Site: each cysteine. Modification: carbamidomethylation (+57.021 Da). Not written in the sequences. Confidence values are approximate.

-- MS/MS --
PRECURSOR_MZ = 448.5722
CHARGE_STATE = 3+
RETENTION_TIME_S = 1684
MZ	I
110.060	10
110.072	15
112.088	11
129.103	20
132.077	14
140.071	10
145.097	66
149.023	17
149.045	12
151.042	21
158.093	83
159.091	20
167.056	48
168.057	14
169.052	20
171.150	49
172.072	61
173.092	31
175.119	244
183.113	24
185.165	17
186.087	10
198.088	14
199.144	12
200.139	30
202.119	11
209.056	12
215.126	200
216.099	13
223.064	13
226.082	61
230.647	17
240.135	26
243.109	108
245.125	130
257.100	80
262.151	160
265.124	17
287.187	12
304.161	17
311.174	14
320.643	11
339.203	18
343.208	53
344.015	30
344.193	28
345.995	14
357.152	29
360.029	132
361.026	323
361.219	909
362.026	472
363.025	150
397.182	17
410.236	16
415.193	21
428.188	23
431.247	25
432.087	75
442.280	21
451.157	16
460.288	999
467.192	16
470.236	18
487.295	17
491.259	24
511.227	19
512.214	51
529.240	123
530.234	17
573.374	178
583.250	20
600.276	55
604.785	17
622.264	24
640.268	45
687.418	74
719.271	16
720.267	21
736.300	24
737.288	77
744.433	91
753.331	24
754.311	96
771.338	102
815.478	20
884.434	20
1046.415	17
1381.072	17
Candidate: ATNQNAGNIVVSR
Estimated confidence: 0.99
Could also be: none
Modifications: none
Formula: C54H94N20O20
Precursor error: -0.4 ppm
Explained intensity: 63%
Precursor neutral mass: 1342.695 Da
Labelled peaks: 175.12 is y1; 262.15 is y2; 361.22 is y3; 460.29 is y4; 230.65 is y4^2; 573.37 is y5; 287.19 is y5^2; 687.42 is y6; 744.43 is y7; 815.48 is y8; 173.09 is b2; 415.19 is b4; 529.24 is b5; 600.28 is b6; 771.34 is b8; 884.43 is b9; 158.09 is y1-NH3; 245.13 is y2-NH3; 343.21 is y3-H2O; 344.19 is y3-NH3; 442.28 is y4-H2O; 397.18 is b4-H2O; 511.23 is b5-H2O; 512.21 is b5-NH3; 583.25 is b6-NH3; 640.27 is b7-NH3; 753.33 is b8-H2O; 754.31 is b8-NH3; 145.10 is a2; 171.15 is VV-CO internal; 172.07 is GN internal; 186.09 is NA internal; 198.09 is TN-H2O internal; 199.14 is VV internal; 216.10 is TN internal; 243.11 is NQ internal; 357.15 is NQN internal; 428.19 is NQNA internal; 112.09 is immonium R-NH3

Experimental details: Sampled organism(s): Homo sapiens. How were the ions fragmented? By HCD.